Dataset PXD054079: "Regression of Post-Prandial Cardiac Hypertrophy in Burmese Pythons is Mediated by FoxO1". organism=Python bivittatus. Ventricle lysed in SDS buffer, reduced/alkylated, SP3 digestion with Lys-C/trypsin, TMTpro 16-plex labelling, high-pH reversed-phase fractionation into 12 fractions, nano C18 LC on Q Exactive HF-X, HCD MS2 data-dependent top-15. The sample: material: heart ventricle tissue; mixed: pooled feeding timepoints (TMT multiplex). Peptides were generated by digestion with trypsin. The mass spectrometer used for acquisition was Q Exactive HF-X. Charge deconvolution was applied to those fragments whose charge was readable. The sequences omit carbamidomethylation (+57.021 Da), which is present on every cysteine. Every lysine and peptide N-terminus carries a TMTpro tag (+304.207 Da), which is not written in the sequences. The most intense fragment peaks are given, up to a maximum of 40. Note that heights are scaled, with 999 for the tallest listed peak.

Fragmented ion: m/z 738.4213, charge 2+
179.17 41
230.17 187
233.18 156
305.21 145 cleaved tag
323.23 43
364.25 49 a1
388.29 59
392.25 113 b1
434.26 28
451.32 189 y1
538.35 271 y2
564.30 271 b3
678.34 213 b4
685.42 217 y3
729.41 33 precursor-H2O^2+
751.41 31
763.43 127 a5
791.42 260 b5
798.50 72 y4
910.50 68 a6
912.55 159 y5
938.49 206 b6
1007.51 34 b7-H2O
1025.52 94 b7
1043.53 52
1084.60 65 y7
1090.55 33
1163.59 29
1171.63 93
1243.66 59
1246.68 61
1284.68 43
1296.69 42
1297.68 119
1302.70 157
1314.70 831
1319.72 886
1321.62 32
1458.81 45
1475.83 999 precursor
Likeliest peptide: SGDNLFSK
How sure: firm, 99%
Modified residues: only the fixed ones
Theoretical neutral mass: 1474.8277 Da
Precursor mass error: +0.2 ppm
Intensity explained: 54%
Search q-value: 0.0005
Source protein: Collagen alpha-6(VI) chain (LOC103065903, A0A9F5IJ11)
Order not fixed by the main ion series: G2-D3